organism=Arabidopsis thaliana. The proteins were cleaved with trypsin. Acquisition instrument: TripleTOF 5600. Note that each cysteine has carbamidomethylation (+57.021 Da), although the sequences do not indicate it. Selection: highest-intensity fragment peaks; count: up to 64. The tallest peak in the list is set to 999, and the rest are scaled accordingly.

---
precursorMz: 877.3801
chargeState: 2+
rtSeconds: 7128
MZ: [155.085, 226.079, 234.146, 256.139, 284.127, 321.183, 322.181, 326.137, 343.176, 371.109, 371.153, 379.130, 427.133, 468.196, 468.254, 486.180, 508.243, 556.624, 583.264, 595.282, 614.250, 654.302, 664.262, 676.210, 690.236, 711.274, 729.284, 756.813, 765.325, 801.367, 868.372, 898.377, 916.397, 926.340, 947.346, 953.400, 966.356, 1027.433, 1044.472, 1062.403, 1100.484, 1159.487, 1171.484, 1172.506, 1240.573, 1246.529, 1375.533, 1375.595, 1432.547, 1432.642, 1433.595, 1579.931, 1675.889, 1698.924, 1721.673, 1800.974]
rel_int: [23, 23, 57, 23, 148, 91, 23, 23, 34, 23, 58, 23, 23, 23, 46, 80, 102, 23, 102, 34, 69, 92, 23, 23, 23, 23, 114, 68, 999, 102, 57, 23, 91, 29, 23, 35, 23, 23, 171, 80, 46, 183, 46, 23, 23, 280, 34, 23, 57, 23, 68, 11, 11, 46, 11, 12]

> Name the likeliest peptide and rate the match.
[Gln->pyro-Glu]-QLPGESDQDFADFSSK (prob. 99%)

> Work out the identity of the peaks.
- 234.146: y_2
- 284.127: internal-PGE
- 321.183: y_3
- 322.181: b_3
- 468.254: y_4
- 508.243: b_5
- 583.264: y_5
- 595.282: b_6
- 654.302: y_6
- 756.813: y_14-17(2+)
- 765.325: y_14(2+)
- 801.367: y_7
- 868.372: p-18(2+)
- 898.377: y_8-18
- 916.397: y_8
- 953.400: b_9
- 1027.433: y_9-17
- 1044.472: y_9
- 1159.487: y_10
- 1171.484: b_11
- 1246.529: y_11
- 1375.595: y_12
- 1433.595: b_13

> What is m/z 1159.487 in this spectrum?
m/z 1159.487 = y_10; the last 10 residues (DQDFADFSSK), charge 1+.

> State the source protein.
Chloroplast stem-loop binding protein of 41 kDa b, chloroplastic (CSP41B, Q9SA52), residues 93 to 108 (not unique: other genes encoding it, 1).

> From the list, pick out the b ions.
b3, b5, b6, b9, b11 and b13.

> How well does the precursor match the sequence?
Error in ppm: -1.3 (calculated m/z 877.3812).